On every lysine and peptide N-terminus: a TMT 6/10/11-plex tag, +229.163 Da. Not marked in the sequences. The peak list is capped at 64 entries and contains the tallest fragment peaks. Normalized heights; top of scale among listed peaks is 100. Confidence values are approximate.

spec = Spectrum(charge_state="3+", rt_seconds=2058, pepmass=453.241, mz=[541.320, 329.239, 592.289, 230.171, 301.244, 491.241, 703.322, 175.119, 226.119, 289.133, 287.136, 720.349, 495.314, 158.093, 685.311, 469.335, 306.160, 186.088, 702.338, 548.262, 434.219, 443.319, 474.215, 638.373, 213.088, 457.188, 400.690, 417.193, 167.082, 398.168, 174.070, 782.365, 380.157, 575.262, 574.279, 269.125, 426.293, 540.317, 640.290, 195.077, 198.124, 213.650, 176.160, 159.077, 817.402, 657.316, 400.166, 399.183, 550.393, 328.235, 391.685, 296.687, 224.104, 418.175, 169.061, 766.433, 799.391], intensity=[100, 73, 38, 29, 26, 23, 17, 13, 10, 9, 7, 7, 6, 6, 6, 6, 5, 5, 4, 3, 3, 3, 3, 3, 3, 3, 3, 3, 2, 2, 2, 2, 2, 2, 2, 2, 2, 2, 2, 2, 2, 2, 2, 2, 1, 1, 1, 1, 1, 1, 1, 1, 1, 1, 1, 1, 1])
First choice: VPDPQTGQMR - 99%
Mods: only the fixed ones | Formula: C54[13C]4H97N16[15N]O18S | Calculated mass: 1356.7023 Da | Matched intensity: 87% | Bonds covered: 9 of 9 | From protein: Proline dehydrogenase 1, mitochondrial (slgA, Q04499) | Taxon: Drosophila melanogaster | Observed mass: 1356.701 Da | Order taken from the database: none
Explained peaks:
mz,ion
541.320,b3
329.239,b1
592.289,y5
230.171,whole tag
301.244,a1
491.241,y4
703.322,y6-NH3
175.119,y1
226.119,internal-PQ
289.133,y2-NH3
287.136,internal-QTG
720.349,y6
158.093,y1-NH3
306.160,y2
186.088,internal-GQ
702.338,y6-H2O
434.219,y3
474.215,y4-NH3
638.373,b4
213.088,internal-PD
400.690,y7-NH3++
417.193,y3-NH3
575.262,y5-NH3
574.279,y5-H2O
269.125,internal-QTG-H2O
426.293,b2
198.124,internal-PQ-CO
159.077,internal-TG
817.402,y7
418.175,internal-TGQM
766.433,b5
799.391,y7-H2O

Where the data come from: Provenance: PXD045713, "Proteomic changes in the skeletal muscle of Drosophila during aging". Species sampled: Drosophila melanogaster. Experimental condition: run type: fraction series; strain: w1118; material: thorax (skeletal muscle), male; mixed conditions: age 1 week and 8 weeks; fraction: 14. Digestion protease: trypsin. Fragmentation by HCD; spectra measured on Orbitrap Fusion.